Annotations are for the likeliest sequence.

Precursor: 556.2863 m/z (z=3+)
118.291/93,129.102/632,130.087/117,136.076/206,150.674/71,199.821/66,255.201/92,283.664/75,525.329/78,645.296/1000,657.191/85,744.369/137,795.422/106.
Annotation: y6 795.422 | b5 645.296 | b6 +V 744.369 | y1-H2O 129.102 | y1-NH3 130.087 | imm Y 136.076
Call: ERFPDVQEYEKVK
ID confidence: good, 90%
Error: +0.5 ppm | Share of listed intensity explained: 80% | Protein match: Aspartate carbamoyltransferase (pyrB, A0A060HIK2) | Location: 233-245 | Observed mass: 1665.837 Da | Order not fixed by the main ion series: E1-D5, E8-K13

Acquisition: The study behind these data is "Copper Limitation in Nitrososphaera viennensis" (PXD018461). This sample is of Nitrososphaera viennensis EN76 origin. Sample conditions: strain: EN76; material: cells; treatment: copper limitation (TETA chelator); time: 13 days; extract: TRIzol protein extract. Proteolysis: trypsin. Note that the instrument was Q Exactive Plus. Processing: isotope clusters collapsed and converted to charge 1; other peaks left as measured.